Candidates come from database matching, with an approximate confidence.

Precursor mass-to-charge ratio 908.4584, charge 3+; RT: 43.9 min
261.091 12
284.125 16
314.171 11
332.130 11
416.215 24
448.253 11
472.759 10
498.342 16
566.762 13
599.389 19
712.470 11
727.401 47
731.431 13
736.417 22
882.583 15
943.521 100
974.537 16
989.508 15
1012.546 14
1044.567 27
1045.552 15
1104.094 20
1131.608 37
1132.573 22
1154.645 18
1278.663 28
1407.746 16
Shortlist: {"MEATVLDSWVLAEFSTPDALVTATR": "90%"}
PTMs: none
Calculated mass: 2722.3524 Da
Share of listed intensity explained: 46%
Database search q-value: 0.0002
From protein: DUF3341 domain-containing protein (BHS09_30425, A0A4Y6D2V2)
Protein positions: 1-25
Measured neutral mass: 2722.353 Da
Peak annotations:
y9 943.521
y11 1131.608
y12 1278.663
y10 1044.567
int. PDA 284.125
y7 731.431
b2 261.091
b3 332.130
y4 448.253
int. LAE 314.171

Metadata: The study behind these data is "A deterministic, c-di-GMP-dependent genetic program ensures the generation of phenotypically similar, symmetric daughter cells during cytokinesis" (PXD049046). Derived from Myxococcus xanthus. Conditions of this sample: material: cells; treatment: biotin 100 µM and cephalexin 35 µg/ml; time: 4 h; medium: 1% CTT liquid medium; extract: streptavidin enrichment of biotinylated proteins, on-bead tryptic digest. Digestion: trypsin. Setup: Orbitrap Exploris 480, HCD.